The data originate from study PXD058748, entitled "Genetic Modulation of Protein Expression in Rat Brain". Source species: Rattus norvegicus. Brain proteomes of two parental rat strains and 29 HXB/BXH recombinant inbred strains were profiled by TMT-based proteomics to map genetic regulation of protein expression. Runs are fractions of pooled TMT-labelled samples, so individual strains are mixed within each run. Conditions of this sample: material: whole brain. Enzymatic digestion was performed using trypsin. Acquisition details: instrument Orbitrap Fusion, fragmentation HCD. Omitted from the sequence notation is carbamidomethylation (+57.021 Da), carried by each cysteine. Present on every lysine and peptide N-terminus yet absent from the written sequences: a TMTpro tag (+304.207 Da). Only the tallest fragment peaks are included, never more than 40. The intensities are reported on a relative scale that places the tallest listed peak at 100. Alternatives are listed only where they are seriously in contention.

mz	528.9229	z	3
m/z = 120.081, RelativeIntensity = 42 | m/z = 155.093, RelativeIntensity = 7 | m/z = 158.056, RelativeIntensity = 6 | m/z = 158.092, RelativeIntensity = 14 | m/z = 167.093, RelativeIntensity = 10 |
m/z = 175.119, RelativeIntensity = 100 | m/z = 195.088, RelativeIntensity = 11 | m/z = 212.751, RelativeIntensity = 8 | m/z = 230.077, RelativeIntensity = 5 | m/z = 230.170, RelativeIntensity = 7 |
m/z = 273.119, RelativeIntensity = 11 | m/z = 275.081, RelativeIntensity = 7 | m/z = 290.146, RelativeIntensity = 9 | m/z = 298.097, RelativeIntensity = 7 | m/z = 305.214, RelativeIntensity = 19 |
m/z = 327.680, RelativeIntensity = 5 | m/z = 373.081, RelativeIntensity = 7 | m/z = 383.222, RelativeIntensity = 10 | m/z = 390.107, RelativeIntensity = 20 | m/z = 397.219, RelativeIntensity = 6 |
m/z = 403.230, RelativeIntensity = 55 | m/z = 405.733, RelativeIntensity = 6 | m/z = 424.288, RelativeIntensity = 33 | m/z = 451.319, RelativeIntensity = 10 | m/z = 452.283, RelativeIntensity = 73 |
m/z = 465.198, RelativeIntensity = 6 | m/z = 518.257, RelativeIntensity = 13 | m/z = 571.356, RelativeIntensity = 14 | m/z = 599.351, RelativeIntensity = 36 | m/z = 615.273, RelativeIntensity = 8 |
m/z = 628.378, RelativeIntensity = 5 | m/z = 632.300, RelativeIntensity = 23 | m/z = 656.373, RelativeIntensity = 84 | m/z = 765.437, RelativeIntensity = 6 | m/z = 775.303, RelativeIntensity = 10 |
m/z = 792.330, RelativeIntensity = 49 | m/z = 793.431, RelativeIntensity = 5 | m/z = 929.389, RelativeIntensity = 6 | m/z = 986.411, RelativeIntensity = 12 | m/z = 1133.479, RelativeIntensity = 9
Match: FFGHCNDLDR (prob. 99%)
Calculated mass: 1583.7476 Da | Mass error: -0.4 ppm | Share of listed intensity explained: 92% | Backbone bonds with an ion: 9 of 9 | Protein: COX assembly mitochondrial protein (Cmc2, A0A8I6A307) | Protein positions: 141-150 | Organism: Rattus norvegicus | Precursor neutral mass: 1583.747 Da | Residues the ladder does not order: none
Annotated peaks: 120.081 imm(F), 158.092 y1-17, 167.093 internal-GH-28, 175.119 y1, 195.088 internal-GH, 230.077 internal-ND, 273.119 y2-17, 275.081 internal-CN, 290.146 y2, 298.097 internal-HC, 305.214 cleaved tag, 390.107 internal-CND, 397.219 b4^2, 403.230 y3, 424.288 a1, 452.283 b1, 465.198 y7^2, 518.257 y4, 571.356 a2, 599.351 b2, 615.273 y5-17, 628.378 a3, 632.300 y5, 656.373 b3, 765.437 a4, 775.303 y6-17, 792.330 y6, 793.431 b4, 929.389 y7, 986.411 y8, 1133.479 y9